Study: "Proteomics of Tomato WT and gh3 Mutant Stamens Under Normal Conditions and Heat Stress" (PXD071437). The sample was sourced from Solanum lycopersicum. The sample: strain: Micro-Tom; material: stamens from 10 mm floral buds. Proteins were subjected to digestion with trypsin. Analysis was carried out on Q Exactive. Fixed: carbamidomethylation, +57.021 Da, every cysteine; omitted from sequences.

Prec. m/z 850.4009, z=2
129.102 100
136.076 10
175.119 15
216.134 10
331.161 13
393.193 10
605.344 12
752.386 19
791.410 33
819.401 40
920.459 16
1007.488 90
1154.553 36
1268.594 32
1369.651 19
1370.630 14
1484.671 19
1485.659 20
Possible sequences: {"SKDTNFSEGELVMSR": "65%", "SKDTNFSEGEIVMSR": "35%"}
Observed mass: 1698.787 Da
Ion assignments for the first candidate:
129.102 100 n/a
136.076 10 n/a
175.119 15 y1
216.134 10 b2
331.161 13 b3
393.193 10 y3
605.344 12 y5
752.386 19 n/a
791.410 33 y7
819.401 40 n/a
920.459 16 y8
1007.488 90 y9
1154.553 36 y10
1268.594 32 y11
1369.651 19 y12
1370.630 14 n/a
1484.671 19 y13
1485.659 20 n/a